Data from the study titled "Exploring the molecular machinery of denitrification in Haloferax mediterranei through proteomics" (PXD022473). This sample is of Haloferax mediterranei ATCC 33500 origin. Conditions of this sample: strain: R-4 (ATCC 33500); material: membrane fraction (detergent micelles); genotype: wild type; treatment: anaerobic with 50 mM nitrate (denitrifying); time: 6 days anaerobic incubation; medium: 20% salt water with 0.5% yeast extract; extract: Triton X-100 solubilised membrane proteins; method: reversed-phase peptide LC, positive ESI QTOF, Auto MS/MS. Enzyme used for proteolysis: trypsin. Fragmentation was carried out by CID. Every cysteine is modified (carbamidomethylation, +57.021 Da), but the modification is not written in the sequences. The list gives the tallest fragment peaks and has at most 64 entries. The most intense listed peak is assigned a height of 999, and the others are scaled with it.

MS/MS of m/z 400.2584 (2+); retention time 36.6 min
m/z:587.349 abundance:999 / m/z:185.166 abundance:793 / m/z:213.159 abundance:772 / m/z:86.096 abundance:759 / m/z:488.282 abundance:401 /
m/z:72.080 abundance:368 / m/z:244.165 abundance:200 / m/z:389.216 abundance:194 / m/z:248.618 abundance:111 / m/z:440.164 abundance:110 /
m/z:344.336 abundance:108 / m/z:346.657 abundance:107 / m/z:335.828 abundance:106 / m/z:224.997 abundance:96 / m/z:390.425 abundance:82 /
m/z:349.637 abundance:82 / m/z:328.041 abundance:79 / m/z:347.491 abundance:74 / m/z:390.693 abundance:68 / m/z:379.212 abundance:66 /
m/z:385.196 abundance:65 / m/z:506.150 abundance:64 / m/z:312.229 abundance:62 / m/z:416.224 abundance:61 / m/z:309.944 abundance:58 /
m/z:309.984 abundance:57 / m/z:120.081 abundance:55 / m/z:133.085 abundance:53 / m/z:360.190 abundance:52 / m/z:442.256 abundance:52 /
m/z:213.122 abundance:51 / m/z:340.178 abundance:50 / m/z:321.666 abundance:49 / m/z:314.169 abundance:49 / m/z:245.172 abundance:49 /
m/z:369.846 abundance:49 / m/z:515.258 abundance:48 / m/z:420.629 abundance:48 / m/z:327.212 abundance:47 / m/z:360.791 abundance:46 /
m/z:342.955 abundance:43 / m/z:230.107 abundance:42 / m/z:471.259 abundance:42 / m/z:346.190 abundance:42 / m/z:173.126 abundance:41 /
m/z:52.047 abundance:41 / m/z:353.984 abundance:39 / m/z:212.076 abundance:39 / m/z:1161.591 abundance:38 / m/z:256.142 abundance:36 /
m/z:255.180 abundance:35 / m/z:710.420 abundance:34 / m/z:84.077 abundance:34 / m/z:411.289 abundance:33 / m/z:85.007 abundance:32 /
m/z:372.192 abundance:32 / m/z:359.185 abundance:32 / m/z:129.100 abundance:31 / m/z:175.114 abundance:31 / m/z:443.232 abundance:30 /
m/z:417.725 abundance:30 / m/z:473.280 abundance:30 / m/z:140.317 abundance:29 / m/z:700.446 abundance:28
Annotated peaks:
y3 389.216
y4 488.282
y5 587.349
y6 700.446
b2 213.159
b3 312.229
b4 411.289
y3-NH3 372.192
y4-NH3 471.259
a2 185.166
int VVD 314.169
V immonium 72.080
L/I immonium 86.096
Leading candidate: VIVVVDR
Estimated confidence: 90%
PTMs: none; Chemical formula: C36H66N10O10; Monoisotopic mass: 798.4963 Da; Mass error: +7.4 ppm; Matched intensity: 61%; Bond coverage: 4 of 6; From protein: Orotate phosphoribosyltransferase (pyrE, I3R1E7); Organism: Haloferax mediterranei; Order not shown by the fragments: V5-R7